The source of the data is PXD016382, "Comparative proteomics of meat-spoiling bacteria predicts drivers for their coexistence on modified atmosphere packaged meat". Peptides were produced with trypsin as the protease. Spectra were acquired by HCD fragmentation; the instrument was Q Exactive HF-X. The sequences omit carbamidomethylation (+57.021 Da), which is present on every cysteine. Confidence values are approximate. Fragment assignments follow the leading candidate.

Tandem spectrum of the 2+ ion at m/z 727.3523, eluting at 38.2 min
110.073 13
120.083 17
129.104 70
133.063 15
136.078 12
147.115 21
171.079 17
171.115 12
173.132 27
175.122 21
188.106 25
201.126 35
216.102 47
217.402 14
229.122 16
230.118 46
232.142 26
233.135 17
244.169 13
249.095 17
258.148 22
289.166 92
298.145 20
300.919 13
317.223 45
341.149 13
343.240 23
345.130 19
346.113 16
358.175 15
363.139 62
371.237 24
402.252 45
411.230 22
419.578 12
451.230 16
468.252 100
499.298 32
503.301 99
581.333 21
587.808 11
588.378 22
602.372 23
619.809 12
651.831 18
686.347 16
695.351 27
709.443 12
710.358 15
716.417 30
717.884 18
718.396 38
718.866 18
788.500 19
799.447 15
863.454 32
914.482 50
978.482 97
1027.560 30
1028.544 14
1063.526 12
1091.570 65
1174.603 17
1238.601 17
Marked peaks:
175.122: y1 +R
232.142: y2 +G
289.166: y3 +G
402.252: y4 +L
503.301: y5 +T
602.372: y6 +V
716.417: y7 +N
863.454: y8 +M[Oxidation]
978.482: y9 +D
1091.570: y10 +I
1238.601: y11 +M[Oxidation]
619.809: y11²⁺
216.102: b2 +NT
363.139: b3 +M[Oxidation]
914.482: y9-CH4SO
1174.603: y11-CH4SO
587.808: y11-CH4SO²⁺
345.130: b3-H2O
346.113: b3-NH3
188.106: a2
695.351: precursor-CH4SO²⁺
371.237: VTLG internal
Match: NTM[Oxidation]IDM[Oxidation]NVTLGGR, 99%
PTMs: oxidation on M3 and oxidation on M6 | Molecular formula: C57H100N18O22S2 | Calculated mass: 1452.6701 Da | Bonds covered: 11 of 12 | Order not shown by the fragments: N1-T2